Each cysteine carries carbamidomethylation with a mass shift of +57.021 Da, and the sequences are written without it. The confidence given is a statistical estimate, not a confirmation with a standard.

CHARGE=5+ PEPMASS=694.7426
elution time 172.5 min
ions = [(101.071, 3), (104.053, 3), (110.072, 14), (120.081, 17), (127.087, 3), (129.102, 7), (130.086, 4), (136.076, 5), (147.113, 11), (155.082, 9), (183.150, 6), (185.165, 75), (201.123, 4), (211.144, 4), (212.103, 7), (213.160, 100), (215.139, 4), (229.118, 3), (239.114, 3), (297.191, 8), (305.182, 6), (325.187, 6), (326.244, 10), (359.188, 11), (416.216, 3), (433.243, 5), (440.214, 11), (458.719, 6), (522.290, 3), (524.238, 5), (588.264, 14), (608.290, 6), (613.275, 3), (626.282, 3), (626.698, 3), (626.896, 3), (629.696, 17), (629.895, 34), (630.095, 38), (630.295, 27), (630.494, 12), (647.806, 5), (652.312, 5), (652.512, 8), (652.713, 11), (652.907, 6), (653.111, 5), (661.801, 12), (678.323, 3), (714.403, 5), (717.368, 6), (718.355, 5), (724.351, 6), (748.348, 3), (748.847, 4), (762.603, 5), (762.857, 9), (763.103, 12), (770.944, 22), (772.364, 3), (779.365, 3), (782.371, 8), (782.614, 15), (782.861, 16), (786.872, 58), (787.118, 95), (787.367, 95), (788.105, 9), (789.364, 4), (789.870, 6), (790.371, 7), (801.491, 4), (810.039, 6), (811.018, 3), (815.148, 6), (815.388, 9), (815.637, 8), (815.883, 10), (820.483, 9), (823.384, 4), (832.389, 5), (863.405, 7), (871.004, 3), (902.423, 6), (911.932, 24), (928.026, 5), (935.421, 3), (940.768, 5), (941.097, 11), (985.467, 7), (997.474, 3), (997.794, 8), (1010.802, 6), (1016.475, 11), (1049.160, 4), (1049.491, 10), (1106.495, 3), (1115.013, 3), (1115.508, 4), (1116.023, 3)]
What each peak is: y1+ (147.113), y3+ (305.182), y4+ (433.243), y6+ (717.368), y6++ (359.188), y7+ (832.389), y13++ (724.351), y14++ (789.870), y15++ (863.405), y16++ (911.932), y16+++ (608.290), y17++ (985.467), y18++ (1049.491), y19++ (1115.013), y20+++ (789.364), y23+++ (902.423), y24+++ (940.768), y27+++ (1016.475), y28^5 (629.696), y29^5 (652.312), b2+ (213.160), b3+ (326.244), y1-H2O+ (129.102), y1-NH3+ (130.086), y4-NH3+ (416.216), y19-NH3++ (1106.495), a2+ (185.165), int PGG (212.103), int LPGG (325.187), int PGGID (440.214), imm. Q (101.071), imm. M (104.053), imm. H (110.072), imm. F (120.081), y28^5 M+1 (629.895), y28^5 M+2 (630.095), y28^5 M+3 (630.295), y29^5 M+1 (652.512), y29^5 M+2 (652.713), y29^5 M+3 (652.907), y14++ M+1 (790.371), y24+++ M+1 (941.097), y19++ M+1 (1115.508)
Rank 1: LVLPGGIDTHTHMQFPFMGSRSIDDFHQGTK
Confidence: high, 99%
Calculated monoisotopic mass: 3468.6707 Da
Precursor error: +1.7 ppm
Intensity explained: 49%
Backbone bonds with an ion: 18 of 30
Protein match: Dihydropyrimidinase (DPYS, Q14117)
Taxon: Homo sapiens
Neutral mass: 3468.677 Da
Stretches of unproven order: L1-V2, G5-I7, T9-T11, G19-D24, F26-H27, G29-T30

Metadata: In terms of species, the sample is from Homo sapiens. Recorded for this sample: method: Q Exactive, LC-MS/MS. For digestion, trypsin was used. Fragmentation mode: HCD.